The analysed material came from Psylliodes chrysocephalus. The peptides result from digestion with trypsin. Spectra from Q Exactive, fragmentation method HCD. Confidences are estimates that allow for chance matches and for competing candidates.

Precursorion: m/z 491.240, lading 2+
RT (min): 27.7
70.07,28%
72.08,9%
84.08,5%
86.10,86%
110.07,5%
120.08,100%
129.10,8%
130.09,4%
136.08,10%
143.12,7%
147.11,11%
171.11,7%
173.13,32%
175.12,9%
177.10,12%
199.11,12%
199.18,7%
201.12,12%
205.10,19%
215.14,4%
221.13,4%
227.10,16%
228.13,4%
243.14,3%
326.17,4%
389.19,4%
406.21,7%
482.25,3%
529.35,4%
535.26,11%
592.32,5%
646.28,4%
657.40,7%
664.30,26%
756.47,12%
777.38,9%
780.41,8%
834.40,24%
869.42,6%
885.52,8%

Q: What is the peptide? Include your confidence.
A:
#1 FGIEEC[Carbamidomethyl]VK: 99%

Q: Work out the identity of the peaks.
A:
  120.08 F immonium
  86.10 L/I immonium
  664.30 y5
  834.40 y7
  205.10 b2
  177.10 a2
  147.11 y1
  535.26 y4
  777.38 y6
  72.08 V immonium
  129.10 y1-H2O
  406.21 y3
  143.12 int. GI-CO
  171.11 int. GI
  84.08 K-NH3 immonium
  130.09 y1-NH3
  215.14 int. IE-CO
  389.19 y6 2+
  646.28 y5-H2O
  243.14 int. IE

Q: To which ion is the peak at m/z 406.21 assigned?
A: m/z 406.21 is y3: the last 3 residues (CVK), charge 1+.

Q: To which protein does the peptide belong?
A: Asparagine synthetase [glutamine-hydrolyzing] (PSYICH_LOCUS772, A0A9P0CJG6), residues 109 to 116.